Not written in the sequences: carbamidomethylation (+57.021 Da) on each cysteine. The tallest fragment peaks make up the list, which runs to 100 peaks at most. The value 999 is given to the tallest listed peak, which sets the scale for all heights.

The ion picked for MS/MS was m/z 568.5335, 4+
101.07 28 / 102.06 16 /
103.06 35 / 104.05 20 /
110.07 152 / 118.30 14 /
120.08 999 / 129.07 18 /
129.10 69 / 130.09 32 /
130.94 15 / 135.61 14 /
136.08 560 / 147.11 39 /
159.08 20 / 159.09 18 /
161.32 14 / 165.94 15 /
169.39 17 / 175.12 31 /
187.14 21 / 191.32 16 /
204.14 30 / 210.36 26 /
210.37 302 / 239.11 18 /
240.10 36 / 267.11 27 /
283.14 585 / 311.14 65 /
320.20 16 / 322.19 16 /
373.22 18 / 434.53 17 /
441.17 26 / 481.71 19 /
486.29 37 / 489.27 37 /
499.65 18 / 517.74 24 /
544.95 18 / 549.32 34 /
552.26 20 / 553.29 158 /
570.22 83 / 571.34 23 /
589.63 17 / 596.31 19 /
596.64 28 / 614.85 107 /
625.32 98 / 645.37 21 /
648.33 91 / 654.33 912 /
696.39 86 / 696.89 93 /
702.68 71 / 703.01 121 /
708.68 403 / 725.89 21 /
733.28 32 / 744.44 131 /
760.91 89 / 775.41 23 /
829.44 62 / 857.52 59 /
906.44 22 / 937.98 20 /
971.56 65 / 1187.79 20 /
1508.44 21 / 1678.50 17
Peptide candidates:
#1 FYSSEHEYSGLNIVRPSTGK (very high, 99%)
PTMs: none
Matched intensity: 78%
From protein: UBX domain-containing protein 2B (UBXN2B, Q14CS0)
Residues: 64-83
Taxon: Homo sapiens
Peak annotations: 102.06 (imm(E)), 110.07 (imm(H)), 120.08 (imm(F)), 129.10 (y1-H2O), 130.09 (y1-NH3), 136.08 (imm(Y)), 147.11 (y1), 159.08 (internal TG), 204.14 (y2), 239.11 (internal EH-CO), 267.11 (internal EH), 283.14 (a2), 311.14 (b2), 441.17 (internal SSEH), 486.29 (y9²⁺), 489.27 (y5), 553.29 (y15³⁺), 571.34 (y11²⁺), 596.31 (y16³⁺), 596.64 (y16³⁺ iso1), 614.85 (y12²⁺), 625.32 (y17³⁺), 645.37 (y6), 654.33 (y18³⁺), 696.39 (y13²⁺), 696.89 (y13²⁺ iso1), 708.68 (y19³⁺), 744.44 (y7), 760.91 (y14²⁺), 829.44 (y15²⁺), 857.52 (y8), 971.56 (y9)

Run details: The sample under study is from Homo sapiens. Sample details: strain: U2OS; material: cells; method: Q Exactive HF; fraction: F5. Proteolysis was carried out with trypsin. Fragmentation = HCD.